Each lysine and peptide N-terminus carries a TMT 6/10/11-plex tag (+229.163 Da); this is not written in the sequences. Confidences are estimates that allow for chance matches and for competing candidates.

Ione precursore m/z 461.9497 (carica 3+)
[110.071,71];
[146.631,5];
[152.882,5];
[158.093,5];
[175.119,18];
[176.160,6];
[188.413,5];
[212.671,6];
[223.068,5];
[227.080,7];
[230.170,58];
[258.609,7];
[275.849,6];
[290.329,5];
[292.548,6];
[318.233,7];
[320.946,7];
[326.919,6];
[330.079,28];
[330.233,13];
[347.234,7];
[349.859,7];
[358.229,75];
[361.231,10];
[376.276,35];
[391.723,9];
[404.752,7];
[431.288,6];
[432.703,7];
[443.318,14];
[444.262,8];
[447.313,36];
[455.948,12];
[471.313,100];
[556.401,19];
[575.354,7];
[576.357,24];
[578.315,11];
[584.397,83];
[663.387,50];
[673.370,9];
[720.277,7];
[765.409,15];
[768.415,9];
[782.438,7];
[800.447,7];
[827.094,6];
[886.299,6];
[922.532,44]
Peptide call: QLLHSEAK
Match probability: 99%
Modifications: only the fixed ones
Calculated monoisotopic mass: 1382.8287 Da
Precursor mass error: -1.1 ppm
Matched intensity: 69%
Bond coverage: 7 of 7
From protein: Receptor protein-tyrosine kinase (ERBB3, A0A8C0Q074)
Protein positions: 865-872
Precursor neutral mass: 1382.827 Da
Marked peaks: 110.071 imm. H, 230.170 intact tag, 330.233 a1, 358.229 b1, 361.231 b4^2, 376.276 y1, 391.723 y5-H2O^2, 404.752 b5^2, 443.318 a2, 447.313 y2, 455.948 precursor-H2O^3, 471.313 b2, 556.401 a3, 576.357 y3, 584.397 b3, 663.387 y4, 782.438 y5-H2O, 800.447 y5

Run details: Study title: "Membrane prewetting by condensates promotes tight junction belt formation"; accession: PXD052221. Material from Canis lupus familiaris was analysed. The sample: strain: MDCK-II. Proteins were proteolysed with trypsin. The instrument used was Orbitrap Fusion Lumos.